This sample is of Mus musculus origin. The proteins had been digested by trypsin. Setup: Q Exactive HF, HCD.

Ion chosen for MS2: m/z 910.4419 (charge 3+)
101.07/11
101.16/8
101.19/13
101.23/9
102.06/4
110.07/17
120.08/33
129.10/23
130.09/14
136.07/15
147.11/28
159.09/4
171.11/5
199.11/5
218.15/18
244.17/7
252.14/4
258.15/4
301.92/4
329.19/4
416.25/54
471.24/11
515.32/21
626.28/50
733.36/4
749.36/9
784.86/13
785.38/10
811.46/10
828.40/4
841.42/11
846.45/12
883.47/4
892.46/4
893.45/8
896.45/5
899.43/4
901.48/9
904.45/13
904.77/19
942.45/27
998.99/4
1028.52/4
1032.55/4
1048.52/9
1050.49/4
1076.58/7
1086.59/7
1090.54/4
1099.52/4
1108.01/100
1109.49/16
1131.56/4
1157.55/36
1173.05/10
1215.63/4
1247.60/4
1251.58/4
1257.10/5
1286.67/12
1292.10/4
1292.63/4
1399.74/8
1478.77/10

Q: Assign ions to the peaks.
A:
| m/z | ion |
|---|---|
| 147.11 | y1+ |
| 218.15 | y2+ |
| 416.25 | y4+ |
| 515.32 | y5+ |
| 733.36 | y7+ |
| 846.45 | y8+ |
| 1478.77 | y14+ |
| 899.43 | y17++ |
| 1251.58 | y24++ |
| 471.24 | b5+ |
| 626.28 | b12++ |
| 749.36 | b14++ |
| 784.86 | b15++ |
| 841.42 | b16++ |
| 942.45 | b18++ |
| 998.99 | b19++ |
| 1050.49 | b20++ |
| 1108.01 | b21++ |
| 1157.55 | b22++ |
| 1292.10 | b25++ |
| 129.10 | y1-H2O+ |
| 130.09 | y1-NH3+ |
| 1247.60 | b24-H2O++ |
| 904.77 | p-NH3+++ |
| 171.11 | VA internal |
| 199.11 | PT internal |
| 120.08 | F immonium |

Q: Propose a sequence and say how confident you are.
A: ARGADRMSSFGDFVALSDICDVPTAK
Confidence: near certain, 99%

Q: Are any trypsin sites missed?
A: Yes, 2; the enzyme did not cut after R2 and R6.

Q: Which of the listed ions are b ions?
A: b5, b12, b14, b15, b16, b18, b19, b20, b21, b22 and b25.

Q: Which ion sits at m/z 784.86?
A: m/z: 784.86 | Ion: b15++ | Description: the first 15 residues (ARGADRMSSFGDFVA), charge 2+

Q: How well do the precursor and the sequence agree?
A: m/z (calc) = 910.4389; error = +3.3 ppm.